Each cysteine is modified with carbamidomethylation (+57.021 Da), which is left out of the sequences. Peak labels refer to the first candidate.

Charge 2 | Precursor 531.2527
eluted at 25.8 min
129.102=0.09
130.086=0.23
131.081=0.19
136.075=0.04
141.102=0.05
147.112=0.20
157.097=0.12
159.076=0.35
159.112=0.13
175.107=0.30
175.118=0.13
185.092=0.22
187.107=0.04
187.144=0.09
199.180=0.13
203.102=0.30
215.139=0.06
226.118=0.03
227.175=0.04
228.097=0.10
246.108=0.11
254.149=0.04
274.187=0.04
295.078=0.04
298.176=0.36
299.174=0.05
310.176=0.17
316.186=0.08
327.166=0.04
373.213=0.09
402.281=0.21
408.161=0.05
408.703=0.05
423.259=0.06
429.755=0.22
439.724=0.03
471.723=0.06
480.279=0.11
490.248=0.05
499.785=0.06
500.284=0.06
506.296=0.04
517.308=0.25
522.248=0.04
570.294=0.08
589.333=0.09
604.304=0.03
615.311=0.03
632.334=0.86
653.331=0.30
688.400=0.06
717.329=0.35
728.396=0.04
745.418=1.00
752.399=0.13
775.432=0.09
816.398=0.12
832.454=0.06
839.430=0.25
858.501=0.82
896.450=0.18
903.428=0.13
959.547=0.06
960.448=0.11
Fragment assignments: 129.102 y1-H2O | 130.086 y1-NH3 | 131.081 a2 | 136.075 imm(Y) | 147.112 y1 | 159.076 b2 | 228.097 b3-H2O | 246.108 b3 | 310.176 y2 | 327.166 b4-H2O | 408.161 internal M(+15.99)M(+15.99)L | 408.703 y6++ | 423.259 y3 | 471.723 y8-H2O++ | 506.296 y4-CH4SO | 522.248 precursor-H2O++ | 570.294 y4 | 653.331 y5-CH4SO | 717.329 y5 | 752.399 y6-CH4SO | 816.398 y6 | 839.430 y7-CH4SO | 896.450 y8-CH4SO | 903.428 y7 | 960.448 y8
First choice: TGSVM(+15.99)M(+15.99)LYK - near certain, 99%
Formula: C45H76N10O15S2 | Calculated monoisotopic mass: 1060.4933 Da | Precursor error: -2.3 ppm | Matched intensity: 35% | Backbone bonds with an ion: 8 of 8 | Residues the ladder does not order: none
Another precursor seems to contribute: TTLIDDKVR, 2+, precursor 530.80. Ions: 175.118 y1 | 203.102 b2 | 274.187 y2 | 316.186 b3 | 402.281 y3 | 517.308 y4 | 632.334 y5 | 745.418 y6 | 858.501 y7 | 959.547 y8

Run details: The sample under study is from Flavobacterium johnsoniae UW101. Experimental condition: strain: UW101; extract: SDS-PAGE gel bands, trypsin digest. Enzyme used for proteolysis: trypsin. Data were collected on Orbitrap Fusion Lumos.